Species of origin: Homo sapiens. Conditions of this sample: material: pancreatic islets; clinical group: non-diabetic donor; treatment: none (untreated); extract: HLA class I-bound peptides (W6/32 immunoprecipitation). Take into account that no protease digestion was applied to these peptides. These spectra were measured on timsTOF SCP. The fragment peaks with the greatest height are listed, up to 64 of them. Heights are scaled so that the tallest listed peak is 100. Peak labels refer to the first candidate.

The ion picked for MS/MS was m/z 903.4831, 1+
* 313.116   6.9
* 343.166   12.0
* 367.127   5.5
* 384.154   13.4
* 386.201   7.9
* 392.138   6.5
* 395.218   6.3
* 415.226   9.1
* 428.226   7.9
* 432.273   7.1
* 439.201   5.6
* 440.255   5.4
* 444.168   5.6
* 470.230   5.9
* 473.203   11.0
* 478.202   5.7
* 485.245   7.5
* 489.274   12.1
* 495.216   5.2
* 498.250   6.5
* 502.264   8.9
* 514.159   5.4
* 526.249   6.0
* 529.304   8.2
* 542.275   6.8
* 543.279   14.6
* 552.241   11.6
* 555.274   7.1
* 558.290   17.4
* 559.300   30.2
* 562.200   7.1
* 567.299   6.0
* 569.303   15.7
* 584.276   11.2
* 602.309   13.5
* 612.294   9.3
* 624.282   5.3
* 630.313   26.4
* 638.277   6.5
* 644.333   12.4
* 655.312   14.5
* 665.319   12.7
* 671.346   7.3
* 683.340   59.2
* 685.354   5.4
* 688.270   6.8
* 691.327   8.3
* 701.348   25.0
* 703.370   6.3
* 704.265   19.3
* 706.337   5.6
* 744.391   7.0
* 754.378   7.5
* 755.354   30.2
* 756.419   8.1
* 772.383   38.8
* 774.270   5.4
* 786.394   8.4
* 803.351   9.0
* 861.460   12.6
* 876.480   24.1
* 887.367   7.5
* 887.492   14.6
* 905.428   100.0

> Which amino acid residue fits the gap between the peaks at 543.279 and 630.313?
The two peaks differ by 87.034; this matches serine (S), residue mass 87.032.

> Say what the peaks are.
y5 = 489.27; y7 = 703.37; b4 = 415.23; b5 = 543.28; b6 = 630.31; b7 = 701.35; b8 = 772.38; y7-H2O = 685.35; b5-NH3 = 526.25; b6-H2O = 612.29; b7-H2O = 683.34; b8-H2O = 754.38; b8-NH3 = 755.35; a6 = 602.31; a8 = 744.39; internal VDQ = 343.17

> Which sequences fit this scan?
SLVDQSAAL (99%)

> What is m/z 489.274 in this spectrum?
The peak at m/z 489.274 is the ion y5, which here means the last 5 residues (QSAAL), charge 1+.

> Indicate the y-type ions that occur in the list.
y5 and y7.

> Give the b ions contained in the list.
b4, b5, b6, b7 and b8.